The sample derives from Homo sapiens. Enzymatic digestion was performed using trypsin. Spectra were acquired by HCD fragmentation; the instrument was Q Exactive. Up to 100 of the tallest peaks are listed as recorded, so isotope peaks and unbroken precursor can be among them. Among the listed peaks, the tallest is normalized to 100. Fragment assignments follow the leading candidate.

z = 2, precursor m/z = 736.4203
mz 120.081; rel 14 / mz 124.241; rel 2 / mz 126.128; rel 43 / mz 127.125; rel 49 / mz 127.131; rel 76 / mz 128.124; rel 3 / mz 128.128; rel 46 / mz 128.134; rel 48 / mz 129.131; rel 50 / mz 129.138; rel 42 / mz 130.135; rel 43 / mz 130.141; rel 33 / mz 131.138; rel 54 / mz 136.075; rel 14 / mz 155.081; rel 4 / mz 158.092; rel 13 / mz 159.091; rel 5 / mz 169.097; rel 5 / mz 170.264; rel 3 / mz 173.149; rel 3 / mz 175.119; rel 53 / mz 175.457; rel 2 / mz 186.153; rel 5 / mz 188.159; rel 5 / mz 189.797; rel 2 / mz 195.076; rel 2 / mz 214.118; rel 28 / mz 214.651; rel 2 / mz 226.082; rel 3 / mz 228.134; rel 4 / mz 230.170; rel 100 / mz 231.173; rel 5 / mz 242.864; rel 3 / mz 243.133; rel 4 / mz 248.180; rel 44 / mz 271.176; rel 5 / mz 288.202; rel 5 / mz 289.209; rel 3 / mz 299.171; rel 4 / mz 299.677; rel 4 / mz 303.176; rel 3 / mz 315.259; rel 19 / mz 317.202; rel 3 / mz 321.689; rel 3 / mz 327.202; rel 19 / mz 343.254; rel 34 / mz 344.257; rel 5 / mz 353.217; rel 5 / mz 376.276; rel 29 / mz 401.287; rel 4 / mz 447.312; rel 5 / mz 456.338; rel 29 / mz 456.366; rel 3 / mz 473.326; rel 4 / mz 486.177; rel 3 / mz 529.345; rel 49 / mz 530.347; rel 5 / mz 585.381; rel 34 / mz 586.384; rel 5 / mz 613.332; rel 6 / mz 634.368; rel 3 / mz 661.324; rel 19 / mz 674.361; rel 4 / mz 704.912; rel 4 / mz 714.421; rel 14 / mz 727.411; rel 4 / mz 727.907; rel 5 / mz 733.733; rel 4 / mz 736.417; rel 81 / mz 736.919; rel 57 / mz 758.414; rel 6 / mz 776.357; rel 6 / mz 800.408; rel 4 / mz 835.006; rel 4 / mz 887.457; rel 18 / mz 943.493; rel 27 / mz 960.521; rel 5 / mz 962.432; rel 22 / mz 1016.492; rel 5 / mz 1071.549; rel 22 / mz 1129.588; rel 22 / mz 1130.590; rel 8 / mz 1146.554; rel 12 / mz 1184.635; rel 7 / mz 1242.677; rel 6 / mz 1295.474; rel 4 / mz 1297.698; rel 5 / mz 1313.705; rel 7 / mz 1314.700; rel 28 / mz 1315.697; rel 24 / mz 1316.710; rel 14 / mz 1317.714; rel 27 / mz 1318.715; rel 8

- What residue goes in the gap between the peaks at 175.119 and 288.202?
  The gap amounts to 113.083; the matching residue is leucine or isoleucine (L/I) at residue mass 113.084.

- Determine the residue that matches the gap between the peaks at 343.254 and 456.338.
  Gap 113.084: leucine or isoleucine (L/I), residue mass 113.084.

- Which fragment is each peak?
  y1 (175.119), y2 (288.202), y3 (401.287), y4 (529.345), y6 (758.414), y7 (887.457), y8 (1016.492), y9 (1129.588), b1 (343.254), b2 (456.338), b3 (585.381), b4 (714.421), b6 (943.493), b7 (1071.549), b8 (1184.635), y1-NH3 (158.092), y2-NH3 (271.176), a1 (315.259), p-H2O^2 (727.411), p-NH3^2 (727.907), p^2 (736.417), internal-LE (243.133), intact tag (230.170), reporter (126.128), reporter (127.125), reporter (127.131), reporter (128.124), reporter (128.128), reporter (128.134), reporter (129.131), reporter (129.138), reporter (130.135), reporter (130.141), reporter (131.138), intact tag+i (231.173), b1+i (344.257), y4+i (530.347), b3+i (586.384), p^2+i (736.919), y9+i (1130.590)

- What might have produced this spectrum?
  [TMT6plex]-LLEENDQLIR
Reliability: 99%

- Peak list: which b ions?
  b1, b2, b3, b4, b6, b7 and b8.

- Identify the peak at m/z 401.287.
  The ion observed at m/z 401.287 is y3. It represents the last 3 residues (LIR), charge 1+.